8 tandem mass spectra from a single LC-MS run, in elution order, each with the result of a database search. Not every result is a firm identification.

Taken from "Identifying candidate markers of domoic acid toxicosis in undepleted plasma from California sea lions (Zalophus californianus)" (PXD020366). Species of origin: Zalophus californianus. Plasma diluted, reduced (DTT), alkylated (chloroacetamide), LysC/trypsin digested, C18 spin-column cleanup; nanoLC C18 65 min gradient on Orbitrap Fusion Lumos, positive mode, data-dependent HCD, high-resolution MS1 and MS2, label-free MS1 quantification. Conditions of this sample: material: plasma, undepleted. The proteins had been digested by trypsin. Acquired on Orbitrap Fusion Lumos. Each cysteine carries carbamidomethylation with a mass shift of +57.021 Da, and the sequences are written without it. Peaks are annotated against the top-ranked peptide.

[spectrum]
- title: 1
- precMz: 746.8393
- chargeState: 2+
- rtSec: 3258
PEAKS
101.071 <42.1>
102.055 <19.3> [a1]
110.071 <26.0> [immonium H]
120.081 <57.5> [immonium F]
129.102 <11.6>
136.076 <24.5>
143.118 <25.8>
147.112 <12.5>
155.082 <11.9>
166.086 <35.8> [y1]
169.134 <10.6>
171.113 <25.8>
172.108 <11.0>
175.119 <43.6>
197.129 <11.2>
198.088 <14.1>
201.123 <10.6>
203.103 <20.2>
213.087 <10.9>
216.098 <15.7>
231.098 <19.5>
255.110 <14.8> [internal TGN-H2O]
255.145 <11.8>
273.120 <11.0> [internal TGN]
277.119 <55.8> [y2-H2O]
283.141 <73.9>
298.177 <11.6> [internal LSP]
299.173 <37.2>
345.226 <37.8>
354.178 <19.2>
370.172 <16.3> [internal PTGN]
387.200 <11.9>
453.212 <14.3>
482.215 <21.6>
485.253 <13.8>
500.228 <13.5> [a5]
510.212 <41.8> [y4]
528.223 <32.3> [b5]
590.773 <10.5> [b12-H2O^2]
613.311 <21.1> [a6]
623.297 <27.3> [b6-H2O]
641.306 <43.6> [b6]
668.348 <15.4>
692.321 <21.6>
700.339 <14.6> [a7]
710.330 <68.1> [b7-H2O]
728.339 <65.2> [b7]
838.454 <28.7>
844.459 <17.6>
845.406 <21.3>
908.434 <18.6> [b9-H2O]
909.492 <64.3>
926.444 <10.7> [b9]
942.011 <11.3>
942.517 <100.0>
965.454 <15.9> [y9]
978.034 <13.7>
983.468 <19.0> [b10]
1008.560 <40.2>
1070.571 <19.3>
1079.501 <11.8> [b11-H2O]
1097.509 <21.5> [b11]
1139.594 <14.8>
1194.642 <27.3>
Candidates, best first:
1. EGFGHLSPTGNTEF [confident]

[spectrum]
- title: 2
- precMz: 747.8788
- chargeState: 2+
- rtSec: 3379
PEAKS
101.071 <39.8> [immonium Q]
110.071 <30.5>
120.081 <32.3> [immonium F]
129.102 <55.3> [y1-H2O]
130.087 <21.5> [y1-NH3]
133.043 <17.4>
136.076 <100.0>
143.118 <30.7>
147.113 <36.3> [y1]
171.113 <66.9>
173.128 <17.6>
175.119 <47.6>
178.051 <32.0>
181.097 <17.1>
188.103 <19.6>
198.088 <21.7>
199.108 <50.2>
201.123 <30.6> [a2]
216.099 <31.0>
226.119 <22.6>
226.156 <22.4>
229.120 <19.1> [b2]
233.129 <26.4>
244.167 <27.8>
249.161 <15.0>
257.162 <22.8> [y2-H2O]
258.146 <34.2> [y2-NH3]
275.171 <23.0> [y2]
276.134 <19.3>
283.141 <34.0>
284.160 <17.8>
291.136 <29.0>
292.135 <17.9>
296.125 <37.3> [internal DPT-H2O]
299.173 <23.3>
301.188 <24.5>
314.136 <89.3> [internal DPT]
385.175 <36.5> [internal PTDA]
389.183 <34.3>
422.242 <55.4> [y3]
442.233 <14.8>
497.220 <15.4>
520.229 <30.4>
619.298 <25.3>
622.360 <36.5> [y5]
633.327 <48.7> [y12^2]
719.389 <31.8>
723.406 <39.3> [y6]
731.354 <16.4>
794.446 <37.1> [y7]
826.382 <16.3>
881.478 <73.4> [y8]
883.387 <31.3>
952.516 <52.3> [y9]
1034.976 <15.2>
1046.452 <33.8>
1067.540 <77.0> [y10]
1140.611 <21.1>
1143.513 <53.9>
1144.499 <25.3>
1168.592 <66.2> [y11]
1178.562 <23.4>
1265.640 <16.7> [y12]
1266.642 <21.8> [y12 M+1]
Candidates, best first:
1. LDPTDASATSLFQK with an M+1 precursor [confident]

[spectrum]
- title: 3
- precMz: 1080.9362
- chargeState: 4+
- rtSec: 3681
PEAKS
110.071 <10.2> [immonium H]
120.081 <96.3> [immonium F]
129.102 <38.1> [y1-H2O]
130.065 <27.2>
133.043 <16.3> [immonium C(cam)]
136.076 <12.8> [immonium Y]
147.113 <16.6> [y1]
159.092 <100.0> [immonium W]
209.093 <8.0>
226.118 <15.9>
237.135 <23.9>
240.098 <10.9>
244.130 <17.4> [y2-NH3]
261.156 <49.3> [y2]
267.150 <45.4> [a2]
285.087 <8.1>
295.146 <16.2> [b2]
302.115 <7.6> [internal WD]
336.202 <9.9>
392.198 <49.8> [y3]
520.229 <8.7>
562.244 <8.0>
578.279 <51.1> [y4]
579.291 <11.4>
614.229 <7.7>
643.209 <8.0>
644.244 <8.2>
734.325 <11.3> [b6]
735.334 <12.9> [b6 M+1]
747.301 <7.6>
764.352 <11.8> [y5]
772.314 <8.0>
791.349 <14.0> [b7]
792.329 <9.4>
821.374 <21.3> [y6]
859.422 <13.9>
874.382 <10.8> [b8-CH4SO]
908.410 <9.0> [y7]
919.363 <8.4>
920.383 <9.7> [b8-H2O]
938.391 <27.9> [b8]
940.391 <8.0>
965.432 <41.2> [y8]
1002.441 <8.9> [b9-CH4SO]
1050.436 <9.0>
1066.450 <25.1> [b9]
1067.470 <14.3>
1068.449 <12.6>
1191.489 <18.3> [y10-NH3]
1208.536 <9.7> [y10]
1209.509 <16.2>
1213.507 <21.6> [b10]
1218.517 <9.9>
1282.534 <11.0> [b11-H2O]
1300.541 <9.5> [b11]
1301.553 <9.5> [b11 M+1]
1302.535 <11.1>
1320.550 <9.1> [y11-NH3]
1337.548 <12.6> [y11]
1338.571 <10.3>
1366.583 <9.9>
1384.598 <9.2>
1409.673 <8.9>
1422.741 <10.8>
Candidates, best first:
1. FFTSHNGM[Oxidation]QFSTWDNDNDKYEGNCAEQDGSGWWMNK with an M+1 precursor [likely]

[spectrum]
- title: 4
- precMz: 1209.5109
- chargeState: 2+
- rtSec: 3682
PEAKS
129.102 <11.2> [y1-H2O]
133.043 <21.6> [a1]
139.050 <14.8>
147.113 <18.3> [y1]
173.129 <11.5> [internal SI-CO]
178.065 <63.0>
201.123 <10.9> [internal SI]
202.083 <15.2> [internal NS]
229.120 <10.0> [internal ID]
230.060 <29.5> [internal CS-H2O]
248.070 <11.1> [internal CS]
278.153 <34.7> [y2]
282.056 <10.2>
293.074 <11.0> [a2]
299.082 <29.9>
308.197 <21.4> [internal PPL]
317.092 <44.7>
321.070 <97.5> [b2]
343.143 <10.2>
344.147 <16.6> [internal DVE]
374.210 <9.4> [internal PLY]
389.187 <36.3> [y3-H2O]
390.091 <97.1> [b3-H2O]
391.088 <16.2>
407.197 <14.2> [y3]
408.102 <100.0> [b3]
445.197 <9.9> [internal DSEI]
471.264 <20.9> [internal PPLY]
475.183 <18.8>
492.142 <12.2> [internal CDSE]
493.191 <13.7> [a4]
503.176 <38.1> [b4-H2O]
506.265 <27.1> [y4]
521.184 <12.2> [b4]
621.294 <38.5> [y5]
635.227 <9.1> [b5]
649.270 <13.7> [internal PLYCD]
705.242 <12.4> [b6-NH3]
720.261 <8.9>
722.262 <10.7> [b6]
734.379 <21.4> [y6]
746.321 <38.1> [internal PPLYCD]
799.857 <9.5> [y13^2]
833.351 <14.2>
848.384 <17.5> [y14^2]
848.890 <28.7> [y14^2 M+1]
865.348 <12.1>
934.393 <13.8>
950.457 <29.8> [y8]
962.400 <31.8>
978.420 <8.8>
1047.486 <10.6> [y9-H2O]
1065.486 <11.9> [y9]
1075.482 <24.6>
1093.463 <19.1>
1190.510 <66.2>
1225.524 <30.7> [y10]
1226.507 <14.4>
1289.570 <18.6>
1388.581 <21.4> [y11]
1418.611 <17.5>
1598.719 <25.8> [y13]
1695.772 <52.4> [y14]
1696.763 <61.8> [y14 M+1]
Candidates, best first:
1. CCSINSPPLYCDSEIDVEMK with an M+1 precursor [confident]

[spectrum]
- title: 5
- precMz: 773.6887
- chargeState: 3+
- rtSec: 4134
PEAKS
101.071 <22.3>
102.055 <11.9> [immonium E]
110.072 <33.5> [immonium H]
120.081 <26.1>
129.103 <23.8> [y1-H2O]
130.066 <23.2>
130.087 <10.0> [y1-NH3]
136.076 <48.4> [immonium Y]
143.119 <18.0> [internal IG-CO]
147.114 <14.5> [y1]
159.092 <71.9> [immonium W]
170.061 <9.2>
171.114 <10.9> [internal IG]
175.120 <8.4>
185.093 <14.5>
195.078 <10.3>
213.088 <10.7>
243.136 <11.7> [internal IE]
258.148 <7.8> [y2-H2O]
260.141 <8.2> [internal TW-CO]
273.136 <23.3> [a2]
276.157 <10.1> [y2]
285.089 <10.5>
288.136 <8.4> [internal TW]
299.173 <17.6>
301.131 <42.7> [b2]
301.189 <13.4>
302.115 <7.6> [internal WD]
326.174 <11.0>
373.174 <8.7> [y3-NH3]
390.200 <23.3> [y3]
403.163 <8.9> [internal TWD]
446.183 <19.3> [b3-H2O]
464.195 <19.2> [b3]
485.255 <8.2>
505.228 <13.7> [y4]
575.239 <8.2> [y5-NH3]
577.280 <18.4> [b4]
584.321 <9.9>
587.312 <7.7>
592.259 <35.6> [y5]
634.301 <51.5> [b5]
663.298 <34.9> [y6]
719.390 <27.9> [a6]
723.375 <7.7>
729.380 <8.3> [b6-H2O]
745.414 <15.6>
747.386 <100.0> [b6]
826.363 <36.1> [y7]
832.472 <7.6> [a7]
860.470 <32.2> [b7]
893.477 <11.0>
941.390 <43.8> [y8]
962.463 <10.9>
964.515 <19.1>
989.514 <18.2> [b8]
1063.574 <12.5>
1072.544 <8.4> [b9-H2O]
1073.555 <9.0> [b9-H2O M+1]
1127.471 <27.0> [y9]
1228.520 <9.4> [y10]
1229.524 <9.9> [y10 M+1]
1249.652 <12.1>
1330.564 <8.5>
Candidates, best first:
1. HYYIGIIETTWDYASDNEK with an M+1 precursor [probable]

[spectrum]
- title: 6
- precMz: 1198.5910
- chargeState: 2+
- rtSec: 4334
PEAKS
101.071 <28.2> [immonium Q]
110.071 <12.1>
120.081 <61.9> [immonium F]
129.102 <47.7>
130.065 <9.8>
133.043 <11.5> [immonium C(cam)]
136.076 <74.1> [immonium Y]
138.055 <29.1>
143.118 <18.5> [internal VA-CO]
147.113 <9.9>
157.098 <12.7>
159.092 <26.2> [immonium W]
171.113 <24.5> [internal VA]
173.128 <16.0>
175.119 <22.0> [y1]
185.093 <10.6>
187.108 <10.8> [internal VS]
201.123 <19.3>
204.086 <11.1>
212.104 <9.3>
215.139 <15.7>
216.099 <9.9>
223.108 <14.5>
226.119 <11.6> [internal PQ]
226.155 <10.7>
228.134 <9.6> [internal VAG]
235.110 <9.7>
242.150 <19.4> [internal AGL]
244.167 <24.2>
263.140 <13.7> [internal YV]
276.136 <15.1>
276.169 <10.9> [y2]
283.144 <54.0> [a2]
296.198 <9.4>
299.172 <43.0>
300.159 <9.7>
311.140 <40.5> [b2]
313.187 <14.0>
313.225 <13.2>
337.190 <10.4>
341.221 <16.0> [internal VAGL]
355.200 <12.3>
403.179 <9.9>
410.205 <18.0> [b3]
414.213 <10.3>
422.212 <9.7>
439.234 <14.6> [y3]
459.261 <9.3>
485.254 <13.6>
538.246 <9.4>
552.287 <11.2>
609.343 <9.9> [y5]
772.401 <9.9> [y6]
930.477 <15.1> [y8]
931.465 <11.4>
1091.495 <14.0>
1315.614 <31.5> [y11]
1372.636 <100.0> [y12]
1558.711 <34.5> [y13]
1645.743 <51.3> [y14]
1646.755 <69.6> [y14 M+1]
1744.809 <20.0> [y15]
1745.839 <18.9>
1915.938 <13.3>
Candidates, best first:
1. FYVAGLVSWGPQCGTYGIYTR with an M+1 precursor [probable]

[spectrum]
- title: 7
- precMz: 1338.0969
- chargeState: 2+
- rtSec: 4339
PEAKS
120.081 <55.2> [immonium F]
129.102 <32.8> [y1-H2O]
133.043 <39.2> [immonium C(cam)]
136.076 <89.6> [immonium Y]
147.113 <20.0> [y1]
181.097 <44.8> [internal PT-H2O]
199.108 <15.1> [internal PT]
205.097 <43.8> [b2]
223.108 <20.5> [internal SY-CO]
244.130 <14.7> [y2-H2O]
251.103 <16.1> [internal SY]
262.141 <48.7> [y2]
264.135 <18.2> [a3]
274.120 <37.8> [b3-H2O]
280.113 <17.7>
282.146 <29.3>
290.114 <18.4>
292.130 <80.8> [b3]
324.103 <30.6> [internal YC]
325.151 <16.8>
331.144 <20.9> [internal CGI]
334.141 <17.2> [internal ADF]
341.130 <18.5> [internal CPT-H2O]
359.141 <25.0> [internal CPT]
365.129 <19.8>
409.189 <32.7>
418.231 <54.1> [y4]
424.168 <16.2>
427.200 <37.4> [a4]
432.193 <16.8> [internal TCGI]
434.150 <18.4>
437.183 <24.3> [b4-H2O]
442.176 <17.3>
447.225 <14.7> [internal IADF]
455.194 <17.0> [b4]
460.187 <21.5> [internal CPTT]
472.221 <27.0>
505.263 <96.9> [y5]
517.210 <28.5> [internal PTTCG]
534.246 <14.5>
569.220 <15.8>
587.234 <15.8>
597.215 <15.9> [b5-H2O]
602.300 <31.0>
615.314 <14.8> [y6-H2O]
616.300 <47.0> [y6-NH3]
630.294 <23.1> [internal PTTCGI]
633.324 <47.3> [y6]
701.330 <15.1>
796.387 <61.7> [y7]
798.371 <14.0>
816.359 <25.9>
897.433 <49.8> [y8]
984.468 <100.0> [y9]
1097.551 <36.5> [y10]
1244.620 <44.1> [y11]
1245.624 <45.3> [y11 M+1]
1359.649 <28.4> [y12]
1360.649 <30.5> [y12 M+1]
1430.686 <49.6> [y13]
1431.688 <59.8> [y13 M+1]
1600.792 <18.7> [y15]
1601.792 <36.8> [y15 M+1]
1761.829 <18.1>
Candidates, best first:
1. FGSYCPTTCGIADFLSTYQSGVDK with an M+1 precursor [confident]

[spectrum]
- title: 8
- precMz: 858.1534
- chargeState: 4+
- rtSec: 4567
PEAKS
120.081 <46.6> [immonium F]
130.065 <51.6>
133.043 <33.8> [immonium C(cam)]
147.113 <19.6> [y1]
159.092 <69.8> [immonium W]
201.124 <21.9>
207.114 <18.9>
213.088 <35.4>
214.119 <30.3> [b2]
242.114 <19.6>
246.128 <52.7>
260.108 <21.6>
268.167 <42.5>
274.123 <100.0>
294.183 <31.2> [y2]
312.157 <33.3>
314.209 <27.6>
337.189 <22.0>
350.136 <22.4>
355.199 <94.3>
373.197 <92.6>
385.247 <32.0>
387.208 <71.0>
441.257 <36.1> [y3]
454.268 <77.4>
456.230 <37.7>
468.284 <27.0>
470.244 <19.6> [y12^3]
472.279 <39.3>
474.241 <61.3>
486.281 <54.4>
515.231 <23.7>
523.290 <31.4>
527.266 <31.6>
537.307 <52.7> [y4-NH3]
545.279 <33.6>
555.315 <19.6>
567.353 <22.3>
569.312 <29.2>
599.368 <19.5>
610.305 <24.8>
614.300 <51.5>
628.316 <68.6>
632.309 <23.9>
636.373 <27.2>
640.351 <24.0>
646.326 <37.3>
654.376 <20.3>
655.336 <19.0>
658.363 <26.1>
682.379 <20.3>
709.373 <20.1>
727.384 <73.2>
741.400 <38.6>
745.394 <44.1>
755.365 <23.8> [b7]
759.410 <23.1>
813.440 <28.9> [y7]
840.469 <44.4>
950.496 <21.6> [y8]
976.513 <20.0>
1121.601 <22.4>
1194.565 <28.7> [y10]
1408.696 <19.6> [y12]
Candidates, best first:
1. VNPDVTELCLDGWSFDATTLDEHGAMLFFK with an M+1 precursor [probable]